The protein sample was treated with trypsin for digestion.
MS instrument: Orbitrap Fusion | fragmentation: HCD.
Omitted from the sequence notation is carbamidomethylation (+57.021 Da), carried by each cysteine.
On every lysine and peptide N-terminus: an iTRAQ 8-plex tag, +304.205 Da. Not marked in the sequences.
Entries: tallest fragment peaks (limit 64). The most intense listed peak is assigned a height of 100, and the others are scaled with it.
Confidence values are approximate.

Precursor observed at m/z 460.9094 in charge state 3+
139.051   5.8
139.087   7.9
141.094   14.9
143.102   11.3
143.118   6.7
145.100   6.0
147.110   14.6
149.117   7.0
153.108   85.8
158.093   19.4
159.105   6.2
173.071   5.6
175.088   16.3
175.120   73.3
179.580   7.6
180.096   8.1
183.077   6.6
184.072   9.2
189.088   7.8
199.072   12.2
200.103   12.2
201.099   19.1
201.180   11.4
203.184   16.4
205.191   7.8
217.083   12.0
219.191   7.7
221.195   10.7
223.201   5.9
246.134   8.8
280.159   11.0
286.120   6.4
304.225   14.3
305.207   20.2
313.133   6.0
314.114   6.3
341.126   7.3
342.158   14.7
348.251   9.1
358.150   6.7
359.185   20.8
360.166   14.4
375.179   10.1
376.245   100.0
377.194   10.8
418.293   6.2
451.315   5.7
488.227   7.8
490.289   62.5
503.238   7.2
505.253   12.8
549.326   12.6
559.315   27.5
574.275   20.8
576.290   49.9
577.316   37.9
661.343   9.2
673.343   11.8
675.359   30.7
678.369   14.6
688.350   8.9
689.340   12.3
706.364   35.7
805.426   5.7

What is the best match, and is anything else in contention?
{"ANSEVAQW[+15.9949]R": "90%"}

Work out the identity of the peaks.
{"y1-NH3": 158.09, "y1": 175.12, "internal SE-CO": 189.09, "internal SE-H2O": 199.07, "internal AQ": 200.10, "internal SE": 217.08, "a1": 348.25, "y2-NH3": 360.17, "b1": 376.25, "y2": 377.19, "y3-NH3": 488.23, "b2": 490.29, "y8++": 503.24, "y3": 505.25, "a3": 549.33, "b3-H2O": 559.32, "y4": 576.29, "b3": 577.32, "y5": 675.36, "a4": 678.37, "b4-H2O": 688.35, "b4-NH3": 689.34, "b4": 706.36, "b5": 805.43}

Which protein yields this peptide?
Myosin-4 (MYH4, Q9TV62), residues 1366 to 1374 (not unique: other genes encoding it, 42).

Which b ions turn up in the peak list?
b1, b2, b3, b4 and b5.